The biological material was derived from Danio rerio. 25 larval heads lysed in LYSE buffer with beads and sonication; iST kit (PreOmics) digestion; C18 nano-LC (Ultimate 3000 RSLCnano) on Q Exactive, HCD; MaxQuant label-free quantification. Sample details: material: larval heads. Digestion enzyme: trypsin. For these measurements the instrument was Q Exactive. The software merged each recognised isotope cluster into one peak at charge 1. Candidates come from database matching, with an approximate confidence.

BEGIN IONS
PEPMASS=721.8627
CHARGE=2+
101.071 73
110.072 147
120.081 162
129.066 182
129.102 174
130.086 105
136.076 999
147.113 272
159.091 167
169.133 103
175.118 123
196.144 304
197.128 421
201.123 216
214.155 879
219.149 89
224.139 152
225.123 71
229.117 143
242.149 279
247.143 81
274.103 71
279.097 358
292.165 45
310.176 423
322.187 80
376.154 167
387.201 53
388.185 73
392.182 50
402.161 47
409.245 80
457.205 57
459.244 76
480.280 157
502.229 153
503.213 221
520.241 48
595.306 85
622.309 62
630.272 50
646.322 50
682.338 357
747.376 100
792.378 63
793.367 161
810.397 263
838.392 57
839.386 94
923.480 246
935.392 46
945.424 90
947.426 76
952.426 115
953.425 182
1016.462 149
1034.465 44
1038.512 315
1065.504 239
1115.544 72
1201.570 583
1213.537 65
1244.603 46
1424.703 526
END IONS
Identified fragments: [(101.071, "a1"), (129.102, "y1-H2O"), (130.086, "y1-NH3"), (136.076, "Imm-Y"), (147.113, "y1"), (201.123, "internal-DL-CO"), (214.155, "a2"), (224.139, "b2-H2O"), (225.123, "b2-NH3"), (229.117, "internal-DL"), (242.149, "b2"), (274.103, "internal-SDA"), (279.097, "internal-YD"), (292.165, "y2-H2O"), (310.176, "y2"), (387.201, "b3-H2O"), (388.185, "b3-NH3"), (392.182, "internal-IYD"), (402.161, "internal-QSDA"), (409.245, "y3"), (480.280, "y4"), (502.229, "b4-H2O"), (503.213, "b4-NH3"), (520.241, "b4"), (595.306, "y5"), (682.338, "y6"), (792.378, "y7-H2O"), (793.367, "y7-NH3"), (810.397, "y7"), (923.480, "y8"), (945.424, "b8-H2O"), (1016.462, "b9-H2O"), (1034.465, "b9"), (1038.512, "y9"), (1115.544, "b10-H2O"), (1201.570, "y10")]
Ranked matches:
1) QIYDLQSDAVYK (near certain)
Modified residues: none
Calculated monoisotopic mass: 1441.7089 Da
Source protein: Nebulin isoform X1 (neb, A0AC58GGB3)
Taxon: Danio rerio
Measured neutral mass: 1441.711 Da
Residues the ladder does not order: Q1-I2